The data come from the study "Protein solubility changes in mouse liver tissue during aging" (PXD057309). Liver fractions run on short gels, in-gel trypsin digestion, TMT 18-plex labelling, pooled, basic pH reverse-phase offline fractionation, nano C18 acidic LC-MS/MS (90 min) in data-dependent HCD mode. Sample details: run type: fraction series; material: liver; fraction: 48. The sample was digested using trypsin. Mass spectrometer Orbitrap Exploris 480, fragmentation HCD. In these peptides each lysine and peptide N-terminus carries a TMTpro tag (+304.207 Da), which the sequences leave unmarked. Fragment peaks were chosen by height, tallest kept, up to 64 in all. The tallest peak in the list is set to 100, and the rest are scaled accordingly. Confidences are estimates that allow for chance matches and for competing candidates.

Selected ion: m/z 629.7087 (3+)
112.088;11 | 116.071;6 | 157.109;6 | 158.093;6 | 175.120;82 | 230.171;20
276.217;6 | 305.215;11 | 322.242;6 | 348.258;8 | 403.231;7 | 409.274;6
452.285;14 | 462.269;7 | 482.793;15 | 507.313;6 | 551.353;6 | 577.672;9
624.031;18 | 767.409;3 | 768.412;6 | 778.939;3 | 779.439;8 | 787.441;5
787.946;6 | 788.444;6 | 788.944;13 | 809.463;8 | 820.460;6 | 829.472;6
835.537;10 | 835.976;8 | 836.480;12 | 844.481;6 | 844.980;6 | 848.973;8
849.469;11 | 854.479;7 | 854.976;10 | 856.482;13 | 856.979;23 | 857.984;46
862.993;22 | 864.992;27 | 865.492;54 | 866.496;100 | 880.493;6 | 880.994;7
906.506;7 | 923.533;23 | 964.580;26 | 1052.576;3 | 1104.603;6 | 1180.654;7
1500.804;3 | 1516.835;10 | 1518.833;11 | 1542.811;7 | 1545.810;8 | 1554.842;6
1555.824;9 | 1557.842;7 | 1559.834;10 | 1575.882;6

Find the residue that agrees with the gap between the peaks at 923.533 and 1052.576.
The peaks are 129.043 apart, matching glutamate (E) with residue mass 129.043.

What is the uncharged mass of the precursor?
That works out to 1886.104 Da: (m/z − 1.00728) × 3.

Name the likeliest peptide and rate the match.
FVRTDEKVER - 99%

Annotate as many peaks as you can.
175.120 y_1 | 403.231 y_3 | 835.537 y_4 | 964.580 y_5 | 482.793 y_5²⁺ | 1180.654 y_7 | 452.285 b_1 | 551.353 b_2 | 923.533 b_5 | 462.269 b_5²⁺ | 1052.576 b_6 | 157.109 y_1-H2O | 158.093 y_1-NH3 | 906.506 b_5-NH3 | 624.031 precursor-NH3³⁺ | 112.088 Imm-R-NH3 | 305.215 intact tag